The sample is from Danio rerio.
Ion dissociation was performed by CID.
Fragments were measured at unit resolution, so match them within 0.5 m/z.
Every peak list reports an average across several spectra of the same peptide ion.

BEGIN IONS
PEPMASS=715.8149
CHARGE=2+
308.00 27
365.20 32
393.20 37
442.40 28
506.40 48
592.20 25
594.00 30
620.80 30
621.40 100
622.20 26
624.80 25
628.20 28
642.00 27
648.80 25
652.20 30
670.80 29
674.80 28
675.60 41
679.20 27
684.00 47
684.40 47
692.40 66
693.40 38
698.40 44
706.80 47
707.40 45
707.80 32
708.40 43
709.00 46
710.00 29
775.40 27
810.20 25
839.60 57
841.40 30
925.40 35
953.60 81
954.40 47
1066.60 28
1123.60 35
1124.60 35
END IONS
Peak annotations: 393.20 -> y3, 506.40 -> y4, 621.40 -> y5, 692.40 -> y6, 839.60 -> y7, 953.60 -> y8, 1066.60 -> y9, 1123.60 -> y10, 365.20 -> b3, 592.20 -> b5, 925.40 -> b8, 706.80 -> precursor-H2O++, 693.40 -> y6 13C, 954.40 -> y8 13C
Peptide call: M[+15.9949]C[+57.0215]GLNFADLM[+15.9949]AR (confidence 0.99)
Molecular formula: C58H95N17O19S3 | Calculated mass: 1429.6152 Da | Intensity explained: 44% | Backbone bonds with an ion: 8 of 11 | Species: Danio rerio | Residues whose order the peaks leave open: M1-C2, M10-R12